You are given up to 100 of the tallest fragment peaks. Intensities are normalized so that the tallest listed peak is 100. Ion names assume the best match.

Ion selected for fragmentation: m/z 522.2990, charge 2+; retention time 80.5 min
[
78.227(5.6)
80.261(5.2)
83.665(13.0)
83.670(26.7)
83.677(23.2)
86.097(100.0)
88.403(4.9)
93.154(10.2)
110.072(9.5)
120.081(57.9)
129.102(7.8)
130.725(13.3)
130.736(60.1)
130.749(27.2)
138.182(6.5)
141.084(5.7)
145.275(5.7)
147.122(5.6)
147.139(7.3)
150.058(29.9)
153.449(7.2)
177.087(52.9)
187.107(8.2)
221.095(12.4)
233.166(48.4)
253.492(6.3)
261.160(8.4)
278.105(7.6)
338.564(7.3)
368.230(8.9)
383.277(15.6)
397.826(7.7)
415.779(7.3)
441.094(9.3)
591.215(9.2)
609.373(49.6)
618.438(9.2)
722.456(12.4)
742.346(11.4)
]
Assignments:
- 86.097: Imm-L/I
- 609.373: b5
- 150.058: y1
- 383.277: b3
- 221.095: y2
- 722.456: b6
Putative IDs:
1. RIIPEITAM (secure)
Mods: none
Monoisotopic mass: 1042.5845 Da
Mass error: -1.0 ppm
Explained intensity: 30%
Bonds covered: 5 of 8
From protein: DNA topoisomerase 2-beta (TOP2B, Q02880)
Protein's organism: Homo sapiens
Neutral mass: 1042.583 Da

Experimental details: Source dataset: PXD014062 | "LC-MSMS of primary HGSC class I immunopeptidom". Source organism: Homo sapiens. Sample details: material: ovarian tumor tissue; clinical group: high-grade serous ovarian carcinoma; extract: MHC class I immunoprecipitated peptides (W6/32). Enzyme: none (no digestion step). The mass spectrometer used for acquisition was Q Exactive HF.